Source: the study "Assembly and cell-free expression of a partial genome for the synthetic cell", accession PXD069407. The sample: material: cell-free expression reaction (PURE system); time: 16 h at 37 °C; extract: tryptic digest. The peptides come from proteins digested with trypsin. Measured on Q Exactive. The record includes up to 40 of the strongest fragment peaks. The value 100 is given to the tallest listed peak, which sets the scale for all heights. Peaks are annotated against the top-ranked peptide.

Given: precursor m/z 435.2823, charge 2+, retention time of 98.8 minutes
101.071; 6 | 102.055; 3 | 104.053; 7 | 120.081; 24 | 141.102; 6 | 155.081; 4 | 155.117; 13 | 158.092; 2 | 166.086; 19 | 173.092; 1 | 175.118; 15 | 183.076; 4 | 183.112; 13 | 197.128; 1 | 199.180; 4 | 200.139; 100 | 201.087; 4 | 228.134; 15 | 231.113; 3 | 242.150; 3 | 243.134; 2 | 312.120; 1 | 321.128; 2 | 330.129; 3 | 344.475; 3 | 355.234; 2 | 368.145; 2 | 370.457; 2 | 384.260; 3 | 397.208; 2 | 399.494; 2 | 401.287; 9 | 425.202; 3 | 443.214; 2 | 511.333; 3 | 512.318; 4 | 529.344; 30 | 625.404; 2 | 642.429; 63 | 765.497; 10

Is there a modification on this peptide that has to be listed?
Nope.

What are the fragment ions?
175.118 is y1 | 401.287 is y3 | 529.344 is y4 | 642.429 is y5 | 228.134 is b2 | 158.092 is y1-NH3 | 384.260 is y3-NH3 | 511.333 is y4-H2O | 512.318 is y4-NH3 | 625.404 is y5-NH3 | 200.139 is a2 | 242.150 is internal-IQ | 355.234 is internal-IIQ | 101.071 is imm Q

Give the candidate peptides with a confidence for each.
NIIQLLR [0.99]

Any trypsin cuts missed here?
None were missed.

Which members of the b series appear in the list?
b2.

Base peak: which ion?
The m/z 200.139 peak is a2, meaning the first 2 residues (NI), charge 1+, minus CO.

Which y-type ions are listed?
y1, y3, y4 and y5.